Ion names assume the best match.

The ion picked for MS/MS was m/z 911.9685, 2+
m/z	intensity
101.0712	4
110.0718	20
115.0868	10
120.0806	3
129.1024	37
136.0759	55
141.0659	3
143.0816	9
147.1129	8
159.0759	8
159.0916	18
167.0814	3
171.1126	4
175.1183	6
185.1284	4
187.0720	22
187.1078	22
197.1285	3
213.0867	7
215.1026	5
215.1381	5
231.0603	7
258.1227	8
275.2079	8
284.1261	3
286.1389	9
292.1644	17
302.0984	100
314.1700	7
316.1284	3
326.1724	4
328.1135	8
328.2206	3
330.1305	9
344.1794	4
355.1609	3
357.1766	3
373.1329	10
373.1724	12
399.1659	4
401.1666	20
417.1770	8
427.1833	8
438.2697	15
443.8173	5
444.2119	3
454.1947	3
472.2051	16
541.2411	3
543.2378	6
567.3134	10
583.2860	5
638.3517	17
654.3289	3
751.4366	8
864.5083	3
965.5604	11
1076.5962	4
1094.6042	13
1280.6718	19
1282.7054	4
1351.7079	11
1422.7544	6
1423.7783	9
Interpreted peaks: {"y1 +K": 147.1129, "y2 +K": 275.2079, "y3 +Y": 438.2697, "y4 +E": 567.3134, "y5 +A": 638.3517, "y6 +L": 751.4366, "y7 +I": 864.5083, "y8 +T": 965.5604, "y9 +E": 1094.6042, "y10 +W": 1280.6718, "y11 +A": 1351.7079, "y12 +A": 1422.7544, "b2 +AD": 187.0720, "b3 +D": 302.0984, "b4 +V": 401.1666, "b5 +A": 472.2051, "b6 +A": 543.2378, "y1-18": 129.1024, "y9-18": 1076.5962, "b5-18": 454.1947, "a2": 159.0759, "a4": 373.1724, "a5": 444.2119, "internal AA-28": 115.0868, "internal AA": 143.0816, "internal VA": 171.1126, "internal LA": 185.1284, "internal DV-28": 187.1078, "internal TI-18": 197.1285, "internal DV": 215.1026, "internal TI": 215.1381, "internal DD": 231.0603, "internal AW": 258.1227, "internal DVA": 286.1389, "internal YK": 292.1644, "internal LAE": 314.1700, "internal WE": 316.1284, "internal ETI-18": 326.1724, "internal TIL": 328.2206, "internal DDV": 330.1305, "internal ETI": 344.1794, "internal DVAA": 357.1766, "internal WET-18": 399.1659, "internal WET": 417.1770, "imm. Y": 136.0759, "imm. W": 159.0916}
Peptide call: ADDVAAWETILAEYKK
Confidence in the match: firm
PTMs: none | Molecular formula: C83H127N19O27 | Monoisotopic mass: 1821.9149 Da | Error: +4.1 ppm | Bond coverage: 14 of 15 | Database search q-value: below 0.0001 | Source protein: Probable sugar-binding periplasmic protein (FUT82_15225, A0A0B7GUY2) | Position in protein: 41-56

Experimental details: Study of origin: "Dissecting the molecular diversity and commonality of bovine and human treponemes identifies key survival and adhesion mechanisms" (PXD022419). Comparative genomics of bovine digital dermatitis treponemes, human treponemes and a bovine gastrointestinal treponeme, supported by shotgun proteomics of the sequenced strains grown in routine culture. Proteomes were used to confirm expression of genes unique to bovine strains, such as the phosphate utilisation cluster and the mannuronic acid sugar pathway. Protease used: trypsin. For these measurements the instrument was Q Exactive.